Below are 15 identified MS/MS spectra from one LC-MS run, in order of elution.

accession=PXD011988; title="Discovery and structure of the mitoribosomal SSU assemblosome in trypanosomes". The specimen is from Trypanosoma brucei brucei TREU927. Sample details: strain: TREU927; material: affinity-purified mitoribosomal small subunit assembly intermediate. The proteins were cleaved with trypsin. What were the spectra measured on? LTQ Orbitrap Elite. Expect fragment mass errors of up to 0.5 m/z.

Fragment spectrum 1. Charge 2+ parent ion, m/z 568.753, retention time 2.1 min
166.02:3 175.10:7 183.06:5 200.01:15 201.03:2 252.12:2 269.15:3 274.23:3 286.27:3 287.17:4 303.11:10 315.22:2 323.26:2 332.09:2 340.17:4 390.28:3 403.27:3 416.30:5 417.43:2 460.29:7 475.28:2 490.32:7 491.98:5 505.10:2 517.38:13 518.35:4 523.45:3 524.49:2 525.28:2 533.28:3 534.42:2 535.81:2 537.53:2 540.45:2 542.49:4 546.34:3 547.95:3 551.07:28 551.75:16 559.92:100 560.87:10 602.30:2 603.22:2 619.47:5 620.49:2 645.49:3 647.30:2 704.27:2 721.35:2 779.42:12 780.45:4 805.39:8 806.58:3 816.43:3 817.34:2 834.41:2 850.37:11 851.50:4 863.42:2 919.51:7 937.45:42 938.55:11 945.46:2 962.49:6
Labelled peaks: 175.10 y1, 274.23 y2, 403.27 y3, 490.32 y4, 779.42 y6, 390.28 y6(2+), 850.37 y7, 937.45 y8, 533.28 y9(2+), 200.01 b2, 287.17 b3, 647.30 b6, 863.42 b8, 962.49 b9, 602.30 y5-NH3, 919.51 y8-H2O, 183.06 b2-NH3, 269.15 b3-H2O, 340.17 b4-H2O, 945.46 b9-NH3, 559.92 prec-H2O(2+), 780.45 y6+i, 851.50 y7+i, 938.55 y8+i
ID: AQSAC(cam)ESEVR
Assignment confidence: 99%
Modifications: carbamidomethylation on C5
Elemental formula: C43H73N15O19S
Bonds covered: 8 of 9
Taxon: Trypanosoma brucei
Neutral mass: 1135.491 Da
Residues the ladder does not order: C5-E6

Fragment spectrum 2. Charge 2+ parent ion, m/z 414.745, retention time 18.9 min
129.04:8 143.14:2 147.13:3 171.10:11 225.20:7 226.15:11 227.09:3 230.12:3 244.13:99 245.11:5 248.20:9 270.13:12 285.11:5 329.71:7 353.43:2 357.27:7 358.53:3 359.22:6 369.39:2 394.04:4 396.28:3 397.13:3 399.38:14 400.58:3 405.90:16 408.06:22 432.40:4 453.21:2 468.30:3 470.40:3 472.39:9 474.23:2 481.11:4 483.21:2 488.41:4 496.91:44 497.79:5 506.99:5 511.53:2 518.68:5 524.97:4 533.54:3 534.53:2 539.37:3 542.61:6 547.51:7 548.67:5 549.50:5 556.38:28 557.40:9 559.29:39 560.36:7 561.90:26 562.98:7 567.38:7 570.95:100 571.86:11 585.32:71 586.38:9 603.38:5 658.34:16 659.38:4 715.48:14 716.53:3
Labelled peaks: 147.13 y1, 244.13 y2, 359.22 y3, 472.39 y4, 559.29 y5, 658.34 y6, 715.48 y7, 171.10 b2, 270.13 b3, 357.27 b4, 470.40 b5, 585.32 b6, 129.04 y1-H2O, 226.15 y2-H2O, 567.38 b6-H2O, 143.14 a2, 405.90 prec-H2O(2+), 560.36 y5+i, 586.38 b6+i, 659.38 y6+i, 716.53 y7+i
ID: LGVSLDPK
Assignment confidence: 99%
Modifications: none
Elemental formula: C37H65N9O12
Bonds covered: 7 of 7
Taxon: Trypanosoma brucei
Neutral mass: 827.475 Da
Residues the ladder does not order: none

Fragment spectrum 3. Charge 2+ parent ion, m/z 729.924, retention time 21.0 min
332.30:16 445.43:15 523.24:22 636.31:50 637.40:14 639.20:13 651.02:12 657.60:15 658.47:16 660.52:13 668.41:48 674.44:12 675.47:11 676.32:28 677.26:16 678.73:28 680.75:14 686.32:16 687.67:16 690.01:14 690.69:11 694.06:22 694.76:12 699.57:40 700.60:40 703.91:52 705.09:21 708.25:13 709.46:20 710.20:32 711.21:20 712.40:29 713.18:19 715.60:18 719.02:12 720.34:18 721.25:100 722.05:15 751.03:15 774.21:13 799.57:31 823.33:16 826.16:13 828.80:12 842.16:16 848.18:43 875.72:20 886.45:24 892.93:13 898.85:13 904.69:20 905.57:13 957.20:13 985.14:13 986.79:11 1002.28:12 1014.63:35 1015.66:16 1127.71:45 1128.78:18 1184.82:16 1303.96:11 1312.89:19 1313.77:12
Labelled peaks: 332.30 y3, 445.43 y4, 660.52 y6, 823.33 y7, 523.24 b5, 636.31 b6, 799.57 b7, 886.45 b8, 1014.63 b9, 1127.71 b10, 1184.82 b11, 1312.89 b12, 721.25 prec-H2O(2+), 637.40 b6+i, 1015.66 b9+i, 1128.78 b10+i, 1313.77 b12+i
ID: RPAVVIYSQLGQK
Assignment confidence: 99%
Modifications: none
Elemental formula: C66H111N19O18
Bonds covered: 8 of 12
Taxon: Trypanosoma brucei
Neutral mass: 1457.833 Da
Residues the ladder does not order: R1-V5

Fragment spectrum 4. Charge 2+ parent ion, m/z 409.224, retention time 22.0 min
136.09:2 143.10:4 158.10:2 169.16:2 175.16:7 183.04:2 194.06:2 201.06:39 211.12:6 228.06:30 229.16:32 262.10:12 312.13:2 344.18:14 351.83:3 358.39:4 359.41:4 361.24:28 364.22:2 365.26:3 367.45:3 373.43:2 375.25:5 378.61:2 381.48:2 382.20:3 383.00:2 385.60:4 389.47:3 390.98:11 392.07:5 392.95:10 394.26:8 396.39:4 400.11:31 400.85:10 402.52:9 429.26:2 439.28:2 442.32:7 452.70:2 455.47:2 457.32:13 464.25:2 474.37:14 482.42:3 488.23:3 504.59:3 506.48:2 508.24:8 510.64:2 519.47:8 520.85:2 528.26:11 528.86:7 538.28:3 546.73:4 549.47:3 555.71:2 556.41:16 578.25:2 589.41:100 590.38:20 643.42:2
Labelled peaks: 175.16 y1, 262.10 y2, 361.24 y3, 474.37 y4, 589.41 y5, 229.16 b2, 344.18 b3, 457.32 b4, 556.41 b5, 643.42 b6, 158.10 y1-NH3, 211.12 b2-H2O, 439.28 b4-H2O, 538.28 b5-H2O, 201.06 a2, 429.26 a4, 400.11 prec-H2O(2+), 590.38 y5+i
ID: DLDLVSR
Assignment confidence: 99%
Modifications: none
Elemental formula: C34H60N10O13
Bonds covered: 5 of 6
Taxon: Trypanosoma brucei
Neutral mass: 816.433 Da
Residues the ladder does not order: D1-L2

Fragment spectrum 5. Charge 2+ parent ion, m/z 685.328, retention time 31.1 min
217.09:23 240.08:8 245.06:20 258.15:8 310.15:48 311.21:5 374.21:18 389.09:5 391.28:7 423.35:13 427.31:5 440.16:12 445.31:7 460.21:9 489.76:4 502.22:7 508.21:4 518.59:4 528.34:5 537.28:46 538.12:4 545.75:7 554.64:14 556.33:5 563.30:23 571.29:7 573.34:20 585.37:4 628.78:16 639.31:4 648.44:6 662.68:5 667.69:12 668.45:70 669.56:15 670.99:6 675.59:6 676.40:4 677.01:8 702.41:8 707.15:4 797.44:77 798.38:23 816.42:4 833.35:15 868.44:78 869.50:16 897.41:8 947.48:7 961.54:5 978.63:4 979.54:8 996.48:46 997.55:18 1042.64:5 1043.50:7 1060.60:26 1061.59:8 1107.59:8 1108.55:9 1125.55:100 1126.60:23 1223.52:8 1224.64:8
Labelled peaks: 310.15 y2, 423.35 y3, 537.28 y4, 668.45 y5, 797.44 y6, 868.44 y7, 996.48 y8, 1125.55 y9, 563.30 y9(2+), 628.78 y10(2+), 245.06 b2, 374.21 b3, 502.22 b4, 573.34 b5, 702.41 b6, 833.35 b7, 947.48 b8, 1060.60 b9, 1223.52 b10, 978.63 y8-H2O, 979.54 y8-NH3, 1107.59 y9-H2O, 1108.55 y9-NH3, 556.33 b5-NH3, 816.42 b7-NH3, 1042.64 b9-H2O, 1043.50 b9-NH3, 217.09 a2, 538.12 y4+i, 669.56 y5+i, 798.38 y6+i, 869.50 y7+i, 997.55 y8+i, 1061.59 b9+i, 1126.60 y9+i, 1224.64 b10+i
ID: LMEQAEMNIYK
Assignment confidence: 99%
Modifications: none
Elemental formula: C59H96N14O19S2
Bonds covered: 10 of 10
Taxon: Trypanosoma brucei
Neutral mass: 1368.641 Da
Residues the ladder does not order: none

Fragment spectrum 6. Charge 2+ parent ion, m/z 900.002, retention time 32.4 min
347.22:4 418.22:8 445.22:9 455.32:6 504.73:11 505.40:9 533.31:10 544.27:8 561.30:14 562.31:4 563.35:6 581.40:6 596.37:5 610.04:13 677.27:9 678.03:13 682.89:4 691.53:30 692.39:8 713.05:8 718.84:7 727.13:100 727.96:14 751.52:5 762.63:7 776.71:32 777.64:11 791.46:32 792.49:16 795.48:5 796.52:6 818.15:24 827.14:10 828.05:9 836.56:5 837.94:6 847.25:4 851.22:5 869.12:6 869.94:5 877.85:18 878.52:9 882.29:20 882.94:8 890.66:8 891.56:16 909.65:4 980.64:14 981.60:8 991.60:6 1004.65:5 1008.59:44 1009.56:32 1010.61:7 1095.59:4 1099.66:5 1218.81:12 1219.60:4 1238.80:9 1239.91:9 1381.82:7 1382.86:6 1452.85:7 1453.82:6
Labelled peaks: 347.22 y3, 418.22 y4, 581.40 y5, 791.46 y7, 890.66 y8, 1004.65 y9, 1238.80 y11, 561.30 b5, 795.48 b7, 909.65 b8, 1008.59 b9, 1218.81 b11, 610.04 b11(2+), 1381.82 b12, 691.53 b12(2+), 1452.85 b13, 727.13 b13(2+), 776.71 b14(2+), 827.14 b15(2+), 563.35 y5-H2O, 544.27 b5-NH3, 991.60 b9-NH3, 533.31 a5, 980.64 a9, 562.31 b5+i, 792.49 y7+i, 1009.56 b9+i, 1382.86 b12+i, 1453.82 b13+i
ID: RGSLFPHNVPLYAVTK
Assignment confidence: 99%
Modifications: none
Elemental formula: C84H131N23O21
Bonds covered: 9 of 15
Taxon: Trypanosoma brucei
Neutral mass: 1797.989 Da
Residues the ladder does not order: R1-F5, P6-H7, P10-L11

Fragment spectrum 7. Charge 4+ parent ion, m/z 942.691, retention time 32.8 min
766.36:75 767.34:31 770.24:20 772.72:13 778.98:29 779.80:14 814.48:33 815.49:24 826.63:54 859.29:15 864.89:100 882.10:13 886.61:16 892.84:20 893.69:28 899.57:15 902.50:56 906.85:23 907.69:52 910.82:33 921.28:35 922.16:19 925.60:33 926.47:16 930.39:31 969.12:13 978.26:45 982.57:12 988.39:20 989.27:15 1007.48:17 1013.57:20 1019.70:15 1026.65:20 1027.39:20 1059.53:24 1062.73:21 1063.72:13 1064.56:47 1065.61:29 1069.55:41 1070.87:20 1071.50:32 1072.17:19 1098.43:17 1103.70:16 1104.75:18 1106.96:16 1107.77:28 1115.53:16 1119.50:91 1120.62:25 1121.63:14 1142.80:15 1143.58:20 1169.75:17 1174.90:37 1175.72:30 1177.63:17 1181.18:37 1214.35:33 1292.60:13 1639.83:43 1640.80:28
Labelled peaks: 1007.48 y9, 1064.56 y10, 1177.63 y11, 1292.60 y12, 978.26 y18(2+), 1070.87 y19(2+), 1106.96 y20(2+), 826.63 y22(3+), 1142.80 y30(3+), 899.57 b8, 778.98 b13(2+), 814.48 b14(2+), 907.69 b15(2+), 902.50 b23(3+), 921.28 b24(3+), 988.39 b26(3+), 1026.65 b27(3+), 1103.70 b19-H2O(2+), 1181.18 b20(2+) or y31(3+), 1065.61 y10+i
ID: KVDSFHANTQYQHAWPLLSHDDLGNSDQSNNTK
Assignment confidence: 99%
Modifications: none
Elemental formula: C162H239N49O56
Bonds covered: 12 of 32
Taxon: Trypanosoma brucei
Neutral mass: 3766.735 Da
Residues the ladder does not order: K1-D3, S4-N8, T9-Y11, Q12-H13, P16-D21, N25-S26, Q28-K33

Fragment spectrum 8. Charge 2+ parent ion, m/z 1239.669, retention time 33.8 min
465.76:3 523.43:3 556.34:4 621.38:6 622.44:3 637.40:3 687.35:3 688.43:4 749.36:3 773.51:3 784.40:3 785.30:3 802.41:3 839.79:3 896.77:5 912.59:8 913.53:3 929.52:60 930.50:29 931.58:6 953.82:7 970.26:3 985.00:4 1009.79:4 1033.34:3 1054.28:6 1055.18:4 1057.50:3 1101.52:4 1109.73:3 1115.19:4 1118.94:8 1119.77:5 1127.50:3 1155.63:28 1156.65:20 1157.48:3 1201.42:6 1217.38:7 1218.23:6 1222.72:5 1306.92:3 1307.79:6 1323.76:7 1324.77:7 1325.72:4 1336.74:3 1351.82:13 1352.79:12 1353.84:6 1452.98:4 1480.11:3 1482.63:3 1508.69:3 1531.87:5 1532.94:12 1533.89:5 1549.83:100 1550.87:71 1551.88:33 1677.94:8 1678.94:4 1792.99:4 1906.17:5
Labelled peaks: 621.38 y5, 1155.63 y10, 1351.82 y12, 1549.83 y14, 1677.94 y15, 1118.94 y20(2+), 687.35 b6, 1127.50 b10, 1323.76 b12, 556.34 b5-H2O, 784.40 b7-NH3, 773.51 a7, 929.52 y8 or b8, 1532.94 y14-NH3 or b14-NH3, 1156.65 y10+i, 1324.77 b12+i, 1352.79 y12+i, 1550.87 y14+i, 1678.94 y15+i
ID: LEEAMLNKPTPVPEPPNPHLVR
Assignment confidence: 90%
Modifications: none
Elemental formula: C111H180N30O32S
Bonds covered: 7 of 21
Taxon: Trypanosoma brucei
Neutral mass: 2477.323 Da
Residues the ladder does not order: L1-E2, E3-L6, P9-T10, P11-V12, P13-N17, P18-R22

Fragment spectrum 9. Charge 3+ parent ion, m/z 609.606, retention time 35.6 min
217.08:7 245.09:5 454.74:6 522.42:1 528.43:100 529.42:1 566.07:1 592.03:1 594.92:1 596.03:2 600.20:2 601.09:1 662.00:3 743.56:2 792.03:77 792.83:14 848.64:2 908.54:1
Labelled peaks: 662.00 y11(2+), 792.03 y13(2+), 528.43 y13(3+), 600.20 b10-H2O(2+), 217.08 a2
ID: MLPYMTEMYGNPHSR
Assignment confidence: 90%
Modifications: none
Elemental formula: C79H119N21O23S3
Bonds covered: 2 of 14
Taxon: Trypanosoma brucei
Neutral mass: 1825.796 Da
Residues the ladder does not order: M1-L2, P3-Y4, M5-R15

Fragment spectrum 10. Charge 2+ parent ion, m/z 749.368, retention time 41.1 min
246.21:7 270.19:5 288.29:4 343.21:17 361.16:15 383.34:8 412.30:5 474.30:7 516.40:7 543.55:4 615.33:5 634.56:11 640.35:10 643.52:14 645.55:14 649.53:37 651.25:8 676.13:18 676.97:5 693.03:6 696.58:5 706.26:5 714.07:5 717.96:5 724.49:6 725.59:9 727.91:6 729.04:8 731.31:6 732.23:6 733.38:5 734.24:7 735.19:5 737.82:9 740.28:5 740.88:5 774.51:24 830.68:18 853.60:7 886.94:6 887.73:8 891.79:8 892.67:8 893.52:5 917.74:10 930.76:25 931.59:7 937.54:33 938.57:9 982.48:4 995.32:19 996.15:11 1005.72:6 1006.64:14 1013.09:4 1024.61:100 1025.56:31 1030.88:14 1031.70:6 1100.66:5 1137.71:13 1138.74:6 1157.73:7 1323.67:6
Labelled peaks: 288.29 y2, 516.40 y4, 645.55 y5, 774.51 y6, 937.54 y7, 1024.61 y8, 1137.71 y9, 649.53 y10(2+), 693.03 y11(2+), 361.16 b3, 474.30 b4, 724.49 b6, 853.60 b7, 982.48 b8, 1323.67 b11, 270.19 y2-H2O, 383.34 y3-H2O, 1006.64 y8-H2O, 640.35 y10-H2O(2+), 343.21 b3-H2O, 938.57 y7+i, 1025.56 y8+i, 1138.74 y9+i
ID: ISC(cam)ISYEEDIIR
Assignment confidence: 99%
Modifications: carbamidomethylation on C3
Elemental formula: C64H104N16O23S
Bonds covered: 10 of 11
Taxon: Trypanosoma brucei
Neutral mass: 1496.721 Da
Residues the ladder does not order: D9-I10

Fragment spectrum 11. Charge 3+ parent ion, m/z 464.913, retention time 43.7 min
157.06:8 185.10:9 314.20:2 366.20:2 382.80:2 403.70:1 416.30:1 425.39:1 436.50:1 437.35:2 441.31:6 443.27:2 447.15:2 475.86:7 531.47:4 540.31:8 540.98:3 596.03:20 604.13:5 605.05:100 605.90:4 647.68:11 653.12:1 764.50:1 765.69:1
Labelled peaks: 764.50 y6, 382.80 y6(2+), 540.31 y8(2+), 605.05 y9(2+), 441.31 y10(3+), 185.10 b2, 314.20 b3, 443.27 b4, 531.47 y8-H2O(2+), 596.03 y9-H2O(2+)
ID: ALEEWPELLHR
Assignment confidence: 99%
Modifications: none
Elemental formula: C64H97N17O18
Bonds covered: 5 of 10
Taxon: Trypanosoma brucei
Neutral mass: 1391.717 Da
Residues the ladder does not order: P6-R11

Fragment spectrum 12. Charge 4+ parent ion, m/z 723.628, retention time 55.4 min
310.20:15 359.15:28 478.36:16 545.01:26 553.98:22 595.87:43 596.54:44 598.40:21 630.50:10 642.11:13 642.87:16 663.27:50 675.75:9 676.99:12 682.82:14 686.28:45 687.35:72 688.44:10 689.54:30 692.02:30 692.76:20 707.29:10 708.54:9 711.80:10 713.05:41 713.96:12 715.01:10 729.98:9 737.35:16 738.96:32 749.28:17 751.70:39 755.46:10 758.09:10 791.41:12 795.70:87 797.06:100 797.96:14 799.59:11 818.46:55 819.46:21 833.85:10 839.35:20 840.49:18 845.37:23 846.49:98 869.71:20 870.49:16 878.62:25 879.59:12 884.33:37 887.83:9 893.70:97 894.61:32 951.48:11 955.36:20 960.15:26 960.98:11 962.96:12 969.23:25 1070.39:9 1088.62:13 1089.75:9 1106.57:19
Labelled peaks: 359.15 y3, 630.50 y6, 687.35 y7, 818.46 y8, 955.36 y9, 478.36 y9(2+), 689.54 y13(2+), 738.96 y14(2+), 795.70 y15(2+), 893.70 y17(2+), 713.05 y20(3+), 751.70 y21(3+), 797.06 y22(3+), 846.49 y23(3+), 755.46 b6, 1106.57 b9, 553.98 b9(2+), 758.09 b13(2+), 887.83 b16(2+), 692.02 b18(3+), 737.35 b6-H2O, 951.48 b8-H2O, 799.59 b14-H2O(2+), 878.62 b16-H2O(2+), 960.15 b17-H2O(2+), 845.37 y16(2+) or b23(3+), 969.23 b17(2+) or b8, 688.44 y7+i, 819.46 y8+i
ID: ELLFHDITHPVLVTSAYHMGGVDALR
Assignment confidence: 99%
Modifications: none
Elemental formula: C131H203N35O37S
Bonds covered: 14 of 25
Taxon: Trypanosoma brucei
Neutral mass: 2890.483 Da
Residues the ladder does not order: E1-L3, I7-H9, P10-V11, T14-A16, G21-D23, A24-R26

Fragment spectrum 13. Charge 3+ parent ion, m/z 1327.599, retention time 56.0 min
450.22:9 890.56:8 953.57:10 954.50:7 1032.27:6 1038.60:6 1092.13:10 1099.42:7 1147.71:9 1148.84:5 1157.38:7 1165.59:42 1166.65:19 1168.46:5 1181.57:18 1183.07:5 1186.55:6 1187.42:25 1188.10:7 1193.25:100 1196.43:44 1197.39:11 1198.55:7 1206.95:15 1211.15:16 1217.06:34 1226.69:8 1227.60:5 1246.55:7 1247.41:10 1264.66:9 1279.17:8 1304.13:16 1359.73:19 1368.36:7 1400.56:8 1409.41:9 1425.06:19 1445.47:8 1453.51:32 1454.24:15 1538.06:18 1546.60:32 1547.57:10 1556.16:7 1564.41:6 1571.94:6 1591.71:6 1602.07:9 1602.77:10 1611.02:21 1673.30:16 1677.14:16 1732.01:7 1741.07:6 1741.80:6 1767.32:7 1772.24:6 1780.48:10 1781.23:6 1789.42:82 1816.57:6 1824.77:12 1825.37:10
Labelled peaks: 450.22 y3, 953.57 y8, 1165.59 y10, 1264.66 y11, 1147.71 y19(2+), 1196.43 y20(2+), 1368.36 y23(2+), 1425.06 y24(2+), 1453.51 y25(2+), 1546.60 y26(2+), 1611.02 y27(2+), 1193.25 y30(3+), 1824.77 y31(2+), 890.56 b7, 1673.30 b28(2+), 1556.16 b26-H2O(2+), 1602.07 y27-H2O(2+) or y27-NH3(2+), 954.50 y8+i, 1166.65 y10+i
ID: FWAPQMEWGIENTPSQEQYQEHVPDTTDADFRK
Assignment confidence: 90%
Modifications: none
Elemental formula: C177H250N46O58S
Bonds covered: 14 of 32
Taxon: Trypanosoma brucei
Neutral mass: 3979.775 Da
Residues the ladder does not order: F1-W2, P4-M6, E11-T13, S15-H22, P24-D25, T26-D28, A29-D30, F31-K33

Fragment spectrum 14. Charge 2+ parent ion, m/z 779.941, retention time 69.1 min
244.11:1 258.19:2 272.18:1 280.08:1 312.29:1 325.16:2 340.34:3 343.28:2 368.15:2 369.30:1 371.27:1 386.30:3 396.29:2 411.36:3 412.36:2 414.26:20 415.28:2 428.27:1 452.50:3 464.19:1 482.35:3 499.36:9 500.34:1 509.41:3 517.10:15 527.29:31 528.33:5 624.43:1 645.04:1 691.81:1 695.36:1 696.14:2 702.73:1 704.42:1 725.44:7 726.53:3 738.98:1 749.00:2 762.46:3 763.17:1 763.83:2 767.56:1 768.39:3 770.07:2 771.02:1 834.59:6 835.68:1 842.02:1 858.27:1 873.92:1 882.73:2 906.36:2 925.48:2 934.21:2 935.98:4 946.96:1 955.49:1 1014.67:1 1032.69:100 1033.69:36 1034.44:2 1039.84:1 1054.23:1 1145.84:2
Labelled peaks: 725.44 y6, 1032.69 y9, 517.10 y9(2+), 1145.84 y10, 414.26 b5, 527.29 b6, 834.59 b9, 396.29 b5-H2O, 509.41 b6-H2O, 386.30 a5, 499.36 a6, 415.28 b5+i, 528.33 b6+i, 726.53 y6+i, 835.68 b9+i, 1033.69 y9+i
ID: DGVAAIPPLPPLGWR
Assignment confidence: 90%
Modifications: none
Elemental formula: C74H115N19O18
Bonds covered: 3 of 14
Taxon: Trypanosoma brucei
Neutral mass: 1557.867 Da
Residues the ladder does not order: D1-A5, P7-L9, P10-R15

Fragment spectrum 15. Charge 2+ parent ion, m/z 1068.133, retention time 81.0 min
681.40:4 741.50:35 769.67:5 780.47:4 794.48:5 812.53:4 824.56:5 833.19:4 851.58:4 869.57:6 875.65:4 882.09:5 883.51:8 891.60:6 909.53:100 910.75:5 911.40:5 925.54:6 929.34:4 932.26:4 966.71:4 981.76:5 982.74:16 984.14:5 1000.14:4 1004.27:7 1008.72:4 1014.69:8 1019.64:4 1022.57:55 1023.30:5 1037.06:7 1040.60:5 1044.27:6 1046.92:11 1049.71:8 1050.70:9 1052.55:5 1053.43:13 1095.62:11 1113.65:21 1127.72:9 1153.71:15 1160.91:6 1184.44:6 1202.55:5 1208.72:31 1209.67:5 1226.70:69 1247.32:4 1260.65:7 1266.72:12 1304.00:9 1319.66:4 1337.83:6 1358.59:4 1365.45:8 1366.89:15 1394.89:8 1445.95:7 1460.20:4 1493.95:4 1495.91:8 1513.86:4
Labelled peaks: 741.50 y7, 812.53 y8, 909.53 y9, 1022.57 y10, 1153.71 y11, 1266.72 y12, 1337.83 y13, 1495.91 y15, 869.57 b10, 982.74 b11, 1113.65 b12, 1226.70 b13, 1394.89 b15, 794.48 y8-H2O, 891.60 y9-H2O, 780.47 b9-H2O, 851.58 b10-H2O, 1095.62 b12-H2O, 1208.72 b13-H2O, 1366.89 a15, 1209.67 b13-H2O+i
ID: VASVALVSAALMLPAPPLSLSK
Assignment confidence: 90%
Modifications: none
Elemental formula: C98H171N23O27S
Bonds covered: 8 of 21
Taxon: Trypanosoma brucei
Neutral mass: 2134.251 Da
Residues the ladder does not order: V1-V7, S8-A9, P16-K22